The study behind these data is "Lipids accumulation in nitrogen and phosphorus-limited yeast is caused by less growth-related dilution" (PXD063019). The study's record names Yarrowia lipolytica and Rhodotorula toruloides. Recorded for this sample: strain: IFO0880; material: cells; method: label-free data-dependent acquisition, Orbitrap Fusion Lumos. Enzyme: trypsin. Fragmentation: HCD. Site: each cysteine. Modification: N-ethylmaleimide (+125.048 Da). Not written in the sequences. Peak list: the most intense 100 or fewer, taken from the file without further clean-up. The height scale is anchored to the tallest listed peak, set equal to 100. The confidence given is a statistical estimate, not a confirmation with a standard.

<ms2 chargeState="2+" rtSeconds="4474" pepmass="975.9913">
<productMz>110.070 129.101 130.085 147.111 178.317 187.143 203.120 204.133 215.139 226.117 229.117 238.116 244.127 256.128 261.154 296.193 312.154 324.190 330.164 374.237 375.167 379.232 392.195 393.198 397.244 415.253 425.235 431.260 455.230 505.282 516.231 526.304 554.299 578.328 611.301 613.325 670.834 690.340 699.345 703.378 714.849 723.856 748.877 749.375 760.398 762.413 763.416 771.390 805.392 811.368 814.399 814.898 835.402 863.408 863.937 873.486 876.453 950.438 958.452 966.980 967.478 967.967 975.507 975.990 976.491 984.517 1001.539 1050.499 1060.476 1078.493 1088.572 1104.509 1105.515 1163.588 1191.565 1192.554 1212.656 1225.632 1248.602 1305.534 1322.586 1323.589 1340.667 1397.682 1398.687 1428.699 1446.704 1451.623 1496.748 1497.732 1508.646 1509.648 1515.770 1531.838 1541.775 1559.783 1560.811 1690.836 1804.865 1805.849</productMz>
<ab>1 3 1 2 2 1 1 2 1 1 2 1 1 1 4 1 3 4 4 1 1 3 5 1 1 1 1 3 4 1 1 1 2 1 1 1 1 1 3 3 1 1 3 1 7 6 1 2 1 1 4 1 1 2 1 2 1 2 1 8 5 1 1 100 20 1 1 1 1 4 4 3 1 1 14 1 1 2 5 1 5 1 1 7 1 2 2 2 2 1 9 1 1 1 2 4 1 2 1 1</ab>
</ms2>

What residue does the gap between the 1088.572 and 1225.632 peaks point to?
The spacing comes out at 137.060. That corresponds to histidine (H), residue mass 137.059.

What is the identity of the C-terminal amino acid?
K, lysine.

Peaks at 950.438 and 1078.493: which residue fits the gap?
Delta = 128.055; match: glutamine (Q) (residue mass 128.059).

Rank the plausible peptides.
(pyro)-QLVMVGDHSQLGPTIMNK
ID confidence: near certain

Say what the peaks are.
975.99 → precursor++
976.49 → precursor++ isotope
1191.57 → b11+
966.98 → precursor-H2O++
1397.68 → y13+
760.40 → y7+
392.20 → y3+
1248.60 → b12+
967.48 → precursor-H2O++ isotope
324.19 → b3+
455.23 → b4+
1088.57 → y10+
814.40 → y15++
1078.49 → b10+
261.15 → y2+
1559.78 → b15+
748.88 → y14++
699.35 → y13++
129.10 → y1-H2O+
703.38 → y6+
863.41 → b8+
1225.63 → y11+
873.49 → y8+
1690.84 → b16+
1541.78 → b15-H2O+
147.11 → y1+
950.44 → b9+
1428.70 → b14-H2O+
554.30 → b5+
771.39 → b15-H2O++
1496.75 → y14+
1446.70 → b14+
187.14 → internal TI-CO
1804.87 → b17+
670.83 → y12++
613.33 → y11++
244.13 → y2-NH3+
1398.69 → y13+ isotope
505.28 → y4+
1163.59 → a11+
863.94 → y16++
1001.54 → y9+
1340.67 → y12+
749.38 → y14++ isotope
723.86 → b14++
238.12 → internal GPT-H2O
296.19 → a3+
526.30 → a5+
984.52 → y9-NH3+
1060.48 → b10-H2O+
130.09 → y1-NH3+
714.85 → b14-H2O++
805.39 → y15-H2O++
375.17 → y3-NH3+
256.13 → internal GPT
393.20 → y3+ isotope
215.14 → internal TI
814.90 → y15++ isotope
110.07 → immonium H
690.34 → y13-H2O++
1050.50 → a10+
Further peaks fit a co-eluting peptide: LDTIGEMSCNPSFGGIGK (2+, m/z 975.95): y2+ 204.13, b2+ 229.12, b3+ 330.16, y4+ 374.24, y5+ 431.26, y6+ 578.33, y8+ 762.41, y9+ 876.45, y10+ 1104.51, y12+ 1322.59, y13+ 1451.62, y14+ 1508.65